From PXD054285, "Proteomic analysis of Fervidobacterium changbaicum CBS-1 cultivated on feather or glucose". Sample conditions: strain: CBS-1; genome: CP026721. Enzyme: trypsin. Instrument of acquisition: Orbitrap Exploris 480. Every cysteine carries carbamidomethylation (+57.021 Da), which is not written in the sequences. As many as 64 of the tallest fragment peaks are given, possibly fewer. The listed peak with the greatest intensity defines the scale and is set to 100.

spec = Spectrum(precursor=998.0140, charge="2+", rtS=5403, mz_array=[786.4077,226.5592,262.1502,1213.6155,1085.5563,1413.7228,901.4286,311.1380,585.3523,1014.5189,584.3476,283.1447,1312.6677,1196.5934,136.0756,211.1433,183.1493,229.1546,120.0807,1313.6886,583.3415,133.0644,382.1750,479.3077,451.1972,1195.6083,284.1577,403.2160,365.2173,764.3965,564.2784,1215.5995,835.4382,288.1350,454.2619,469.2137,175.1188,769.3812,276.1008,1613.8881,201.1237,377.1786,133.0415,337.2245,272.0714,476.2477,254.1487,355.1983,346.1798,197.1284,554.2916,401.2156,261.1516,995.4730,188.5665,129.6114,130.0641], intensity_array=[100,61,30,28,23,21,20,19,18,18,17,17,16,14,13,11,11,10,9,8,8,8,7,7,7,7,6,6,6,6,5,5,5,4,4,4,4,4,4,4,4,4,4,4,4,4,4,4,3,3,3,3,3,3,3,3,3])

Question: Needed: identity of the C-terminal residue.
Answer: R = arginine.

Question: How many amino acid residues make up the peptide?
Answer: Number of residues: 18.

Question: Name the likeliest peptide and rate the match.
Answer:
  YFASLTVQALDPVNVDSR - 0.99

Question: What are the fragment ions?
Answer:
immonium F: 120.0807
immonium Y: 136.0756
y1: 175.1188
int PV: 197.1284
int SL: 201.1237
y2: 262.1502
a2: 283.1447
b2: 311.1380
y3: 377.1786
b3: 382.1750
b4-H2O: 451.1972
y4: 476.2477
b5-H2O: 564.2784
b7-H2O: 764.3965
y7-NH3: 769.3812
y7: 786.4077
y8: 901.4286
y9: 1014.5189
y10: 1085.5563
y11-H2O: 1195.6083
y11-NH3: 1196.5934
y11: 1213.6155
y13: 1413.7228